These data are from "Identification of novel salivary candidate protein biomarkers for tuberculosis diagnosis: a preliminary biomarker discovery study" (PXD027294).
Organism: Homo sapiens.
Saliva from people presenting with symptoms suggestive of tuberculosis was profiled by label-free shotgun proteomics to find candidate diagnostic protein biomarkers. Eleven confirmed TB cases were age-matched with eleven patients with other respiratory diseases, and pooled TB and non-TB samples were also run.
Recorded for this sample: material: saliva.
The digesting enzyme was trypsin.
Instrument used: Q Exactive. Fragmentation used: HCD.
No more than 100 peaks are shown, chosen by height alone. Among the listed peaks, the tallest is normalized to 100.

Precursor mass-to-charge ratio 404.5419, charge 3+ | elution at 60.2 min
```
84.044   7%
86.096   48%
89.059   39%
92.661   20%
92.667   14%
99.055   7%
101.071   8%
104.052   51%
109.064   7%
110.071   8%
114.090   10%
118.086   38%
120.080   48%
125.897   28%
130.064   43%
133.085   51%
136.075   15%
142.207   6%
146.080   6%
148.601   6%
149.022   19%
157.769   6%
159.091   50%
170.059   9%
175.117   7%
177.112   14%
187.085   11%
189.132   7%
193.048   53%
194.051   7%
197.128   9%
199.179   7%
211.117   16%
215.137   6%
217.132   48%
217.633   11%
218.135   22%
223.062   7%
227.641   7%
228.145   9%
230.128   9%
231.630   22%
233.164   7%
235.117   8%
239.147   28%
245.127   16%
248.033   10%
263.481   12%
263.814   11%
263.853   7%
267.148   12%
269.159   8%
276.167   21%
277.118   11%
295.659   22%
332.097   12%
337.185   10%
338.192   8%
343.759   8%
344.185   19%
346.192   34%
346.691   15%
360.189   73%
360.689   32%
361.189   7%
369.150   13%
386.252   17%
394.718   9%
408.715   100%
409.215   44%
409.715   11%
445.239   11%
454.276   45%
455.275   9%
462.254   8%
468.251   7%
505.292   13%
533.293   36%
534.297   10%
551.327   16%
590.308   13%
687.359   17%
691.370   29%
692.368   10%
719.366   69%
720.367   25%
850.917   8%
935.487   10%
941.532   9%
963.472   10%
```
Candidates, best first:
1. ARPHAWPFMV: 98%
Elemental formula: C58H82N16O11S; Monoisotopic mass: 1210.6070 Da; Mass error: -2.6 ppm; Intensity explained: 40%; Bonds covered: 6 of 9; Protein: Neutrophil elastase (ELANE, P08246); Organism: Homo sapiens; Residues the ladder does not order: A1-R2, P3-H4, F8-M9
Explained peaks: 408.715 b7++ | 360.189 b6++ | 719.366 b6 | 104.052 immonium M | 159.091 immonium W | 120.080 immonium F | 409.215 b7++ isotope | 118.086 y1 | 533.293 b5 | 360.689 b6++ isotope | 691.370 a6 | 720.367 b6 isotope | 231.630 b4++ | 211.117 b2-NH3 | 267.148 b5++ | 409.715 b7++ 2nd isotope | 534.297 b5 isotope | 692.368 a6 isotope | 228.145 b2 | 462.254 b4 | 110.071 immonium H | 361.189 b6++ 2nd isotope